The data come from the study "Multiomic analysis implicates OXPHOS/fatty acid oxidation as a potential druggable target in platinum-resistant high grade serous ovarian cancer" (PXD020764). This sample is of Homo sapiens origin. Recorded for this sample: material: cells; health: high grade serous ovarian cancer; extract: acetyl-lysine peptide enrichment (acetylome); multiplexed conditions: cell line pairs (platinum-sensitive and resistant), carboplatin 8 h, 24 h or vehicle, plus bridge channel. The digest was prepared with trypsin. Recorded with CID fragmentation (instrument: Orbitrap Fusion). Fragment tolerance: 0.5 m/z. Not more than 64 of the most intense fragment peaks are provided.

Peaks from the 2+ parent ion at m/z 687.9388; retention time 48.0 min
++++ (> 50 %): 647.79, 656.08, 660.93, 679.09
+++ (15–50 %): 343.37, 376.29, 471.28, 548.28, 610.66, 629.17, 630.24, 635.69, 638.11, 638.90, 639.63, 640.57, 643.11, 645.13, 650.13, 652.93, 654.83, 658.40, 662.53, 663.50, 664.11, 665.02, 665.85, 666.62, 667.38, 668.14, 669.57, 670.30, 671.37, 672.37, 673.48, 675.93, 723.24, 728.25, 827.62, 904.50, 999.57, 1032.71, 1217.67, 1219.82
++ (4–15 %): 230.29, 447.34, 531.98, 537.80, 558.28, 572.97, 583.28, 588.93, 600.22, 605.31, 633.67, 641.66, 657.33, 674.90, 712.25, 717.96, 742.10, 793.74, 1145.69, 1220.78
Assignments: y1 = 376.29; y2 = 447.34; y3 = 548.28; y4 = 647.79; y6 = 904.50; y7 = 1032.71; b1 = 343.37; b2 = 471.28; b3 = 558.28; b5 = 827.62; b7 = 999.57; precursor-H2O²⁺ = 679.09
Matches:
1. (+229.16)-LQSK(+42.01)VTAK(+229.16), probability 99%
Elemental formula: C56[13C]8H113N13[15N]2O17
Precursor mass error: -1.3 ppm
Bond coverage: 7 of 7
Species: Homo sapiens
Observed mass: 1373.863 Da